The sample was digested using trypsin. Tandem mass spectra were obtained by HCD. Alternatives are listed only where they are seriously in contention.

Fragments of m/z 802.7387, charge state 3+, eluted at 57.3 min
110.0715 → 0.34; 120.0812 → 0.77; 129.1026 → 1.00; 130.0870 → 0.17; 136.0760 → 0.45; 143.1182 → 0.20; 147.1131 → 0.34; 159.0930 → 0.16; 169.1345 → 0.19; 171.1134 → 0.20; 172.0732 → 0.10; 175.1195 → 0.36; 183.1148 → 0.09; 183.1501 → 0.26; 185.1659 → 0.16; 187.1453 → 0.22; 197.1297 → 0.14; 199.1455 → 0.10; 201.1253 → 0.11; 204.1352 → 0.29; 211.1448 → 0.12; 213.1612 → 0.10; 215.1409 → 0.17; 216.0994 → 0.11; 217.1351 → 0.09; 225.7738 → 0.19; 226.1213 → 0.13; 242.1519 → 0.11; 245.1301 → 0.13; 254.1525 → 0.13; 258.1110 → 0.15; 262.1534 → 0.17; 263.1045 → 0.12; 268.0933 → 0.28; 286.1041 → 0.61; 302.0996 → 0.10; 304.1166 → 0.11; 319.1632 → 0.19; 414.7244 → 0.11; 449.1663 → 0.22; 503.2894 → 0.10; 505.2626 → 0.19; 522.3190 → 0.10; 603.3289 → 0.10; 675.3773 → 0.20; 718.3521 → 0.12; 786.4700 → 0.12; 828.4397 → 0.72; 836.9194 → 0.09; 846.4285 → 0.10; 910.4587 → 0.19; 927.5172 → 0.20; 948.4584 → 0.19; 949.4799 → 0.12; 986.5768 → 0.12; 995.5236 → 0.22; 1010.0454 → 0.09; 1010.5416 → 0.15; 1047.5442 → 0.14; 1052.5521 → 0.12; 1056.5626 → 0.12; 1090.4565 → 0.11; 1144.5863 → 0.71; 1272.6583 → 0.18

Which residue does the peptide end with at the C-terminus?
Lysine, i.e. K.

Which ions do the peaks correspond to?
147.1131 y1
204.1352 y2
319.1632 y3
505.2626 y5
675.3773 y7
948.4584 y10
1047.5442 y11
1144.5863 y12
1272.6583 y13
836.9194 y17(2+)
910.4587 y18(2+)
995.5236 y20(2+)
304.1166 b3
129.1026 y1-18
130.0870 y1-17
286.1041 b3-18
254.1525 int PVG
302.0996 int DAD
449.1663 int FDAD
120.0812 immonium F

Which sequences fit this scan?
DSTLGIFDADVKPVGTDGISVDGK [high]

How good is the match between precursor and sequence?
Error -0.8 ppm vs. calculated m/z 802.7393.

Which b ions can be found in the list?
b3.

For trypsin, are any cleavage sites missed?
None.

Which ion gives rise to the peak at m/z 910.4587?
Ion: y18(2+). m/z: 910.4587. Corresponds to the last 18 residues (FDADVKPVGTDGISVDGK), charge 2+.